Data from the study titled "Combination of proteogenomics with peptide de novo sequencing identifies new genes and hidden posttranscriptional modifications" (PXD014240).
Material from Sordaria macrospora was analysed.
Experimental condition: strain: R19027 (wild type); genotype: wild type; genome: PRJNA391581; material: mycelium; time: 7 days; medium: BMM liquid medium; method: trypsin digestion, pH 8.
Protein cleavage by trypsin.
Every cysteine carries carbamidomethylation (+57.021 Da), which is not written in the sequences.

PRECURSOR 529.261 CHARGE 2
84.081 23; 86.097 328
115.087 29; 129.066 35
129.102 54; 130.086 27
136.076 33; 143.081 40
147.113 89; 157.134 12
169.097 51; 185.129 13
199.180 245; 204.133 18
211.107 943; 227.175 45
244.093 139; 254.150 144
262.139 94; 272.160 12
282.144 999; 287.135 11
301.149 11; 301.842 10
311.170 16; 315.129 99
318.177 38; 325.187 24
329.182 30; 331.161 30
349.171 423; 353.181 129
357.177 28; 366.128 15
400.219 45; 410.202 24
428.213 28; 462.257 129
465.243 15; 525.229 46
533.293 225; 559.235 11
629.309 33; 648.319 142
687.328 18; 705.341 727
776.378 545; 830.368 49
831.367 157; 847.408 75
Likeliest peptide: LN(-17.03)AAGDAISDK
Confidence: 75%
Also possible: anything else, probability 25%
Matched peaks:
84.081 → immonium K-NH3
86.097 → immonium L/I
115.087 → internal-AA-CO
129.066 → internal-AG
129.102 → y1-H2O
130.086 → y1-NH3
143.081 → internal-AA
147.113 → y1
157.134 → internal-AI-CO
185.129 → internal-AI
211.107 → b2
244.093 → internal-AGD
254.150 → a3
262.139 → y2
272.160 → internal-AIS
282.144 → b3
315.129 → internal-AAGD
325.187 → a4
331.161 → y3-H2O
349.171 → y3
353.181 → b4
357.177 → internal-GDAI
410.202 → b5
462.257 → y4
525.229 → b6
533.293 → y5
648.319 → y6
687.328 → y7-H2O
705.341 → y7
776.378 → y8
847.408 → y9